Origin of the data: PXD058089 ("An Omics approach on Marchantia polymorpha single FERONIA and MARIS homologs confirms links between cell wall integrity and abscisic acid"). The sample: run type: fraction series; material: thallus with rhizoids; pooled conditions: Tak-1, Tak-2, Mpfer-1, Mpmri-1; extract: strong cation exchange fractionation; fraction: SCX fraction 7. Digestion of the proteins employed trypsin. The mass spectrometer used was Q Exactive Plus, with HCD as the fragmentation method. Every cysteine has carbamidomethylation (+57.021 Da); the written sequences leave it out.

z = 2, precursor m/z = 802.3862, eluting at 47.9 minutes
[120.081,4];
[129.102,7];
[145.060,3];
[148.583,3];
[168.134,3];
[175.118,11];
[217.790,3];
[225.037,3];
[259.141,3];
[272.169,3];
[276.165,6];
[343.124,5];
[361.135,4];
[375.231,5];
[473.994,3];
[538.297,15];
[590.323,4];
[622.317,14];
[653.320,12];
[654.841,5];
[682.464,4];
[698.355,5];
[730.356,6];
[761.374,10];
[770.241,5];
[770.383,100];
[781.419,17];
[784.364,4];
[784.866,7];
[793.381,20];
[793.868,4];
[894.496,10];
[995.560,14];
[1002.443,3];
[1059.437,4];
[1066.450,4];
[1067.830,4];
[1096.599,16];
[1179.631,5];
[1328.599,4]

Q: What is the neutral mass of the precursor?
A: By the relation M = (m/z − 1.00728) × 2, M is 1602.758 Da.

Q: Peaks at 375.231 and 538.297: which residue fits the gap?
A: Delta = 163.066; match: tyrosine (Y) (residue mass 163.063).

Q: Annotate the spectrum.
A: 145.060 b2, 175.118 y1, 259.141 y2-17, 276.165 y2, 343.124 b4-18, 361.135 b4, 375.231 y3, 538.297 y4, 590.323 y10-64^2+, 622.317 y10^2+, 653.320 y5, 698.355 y12-64^2+, 730.356 y12^2+, 770.383 p-64^2+, 781.419 y6, 793.381 p-18^2+, 793.868 p-17^2+, 894.496 y7, 995.560 y8, 1096.599 y9, 1179.631 y10-64, 1328.599 b12

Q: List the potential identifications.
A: SGSEM[+15.9949]TTLKDYVTR, high, 99%

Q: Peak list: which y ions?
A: y1, y2, y3, y4, y5, y6, y7, y8, y9, y10 and y12.

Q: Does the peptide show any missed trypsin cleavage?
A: It contains 1, located after K9.

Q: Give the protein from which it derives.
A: Histidine kinase/HSP90-like ATPase domain-containing protein (AXG93_523s1080, A0A176VW23), residues 567 to 580; number of other genes with the same peptide: 1.

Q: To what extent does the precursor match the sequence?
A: Theoretical m/z = 802.3852, thus error = +1.2 ppm.